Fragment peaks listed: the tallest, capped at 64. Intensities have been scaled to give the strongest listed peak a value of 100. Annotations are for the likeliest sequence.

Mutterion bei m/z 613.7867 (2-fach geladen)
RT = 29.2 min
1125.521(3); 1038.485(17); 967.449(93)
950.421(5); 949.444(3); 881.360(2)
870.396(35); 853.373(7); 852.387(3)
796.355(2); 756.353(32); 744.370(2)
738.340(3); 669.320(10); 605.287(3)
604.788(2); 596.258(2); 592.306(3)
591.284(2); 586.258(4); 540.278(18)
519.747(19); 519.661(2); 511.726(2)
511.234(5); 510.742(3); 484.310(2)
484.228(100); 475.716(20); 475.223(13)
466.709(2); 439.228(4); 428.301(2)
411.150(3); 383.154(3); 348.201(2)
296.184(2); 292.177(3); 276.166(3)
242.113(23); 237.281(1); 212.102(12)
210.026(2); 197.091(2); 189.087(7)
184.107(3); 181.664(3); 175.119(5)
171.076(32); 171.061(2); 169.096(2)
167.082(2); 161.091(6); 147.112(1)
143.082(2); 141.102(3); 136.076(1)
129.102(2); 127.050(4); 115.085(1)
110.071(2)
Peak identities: 175.119 y1 +R | 276.166 y2 +T | 439.228 y3 +Y | 540.278 y4 +T | 669.320 y5 +E | 756.353 y6 +S | 870.396 y7 +N | 967.449 y8 +P | 484.228 y8++ | 1038.485 y9 +A | 519.747 y9++ | 1125.521 y10 +S | 189.087 b2 +TS | 738.340 y6-H2O | 852.387 y7-H2O | 853.373 y7-NH3 | 949.444 y8-H2O | 950.421 y8-NH3 | 475.223 y8-H2O++ | 475.716 y8-NH3++ | 510.742 y9-H2O++ | 511.234 y9-NH3++ | 171.076 b2-H2O | 242.113 b3-H2O | 161.091 a2 | 141.102 internal AP-CO | 169.096 internal AP | 184.107 internal PN-CO | 212.102 internal PN | 136.076 Imm-Y
Plausible peptides:
  TSAPNSETYTR: 0.99
Modified residues: none; Chemical formula: C50H79N15O21; Precursor error: +1.1 ppm; Share of listed intensity explained: 88%; Bonds covered: 10 of 10; From protein: Probable peptidoglycan biosynthesis protein MviN (mviN, P9WJK3); Protein positions: 964-974; Species: Mycobacterium tuberculosis; Neutral mass: 1225.559 Da; Stretches of unproven order: none

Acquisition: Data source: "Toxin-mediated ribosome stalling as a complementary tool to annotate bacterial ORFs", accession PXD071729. The specimen is from Mycobacterium tuberculosis H37Rv. The digesting enzyme was trypsin. Run on Orbitrap Eclipse.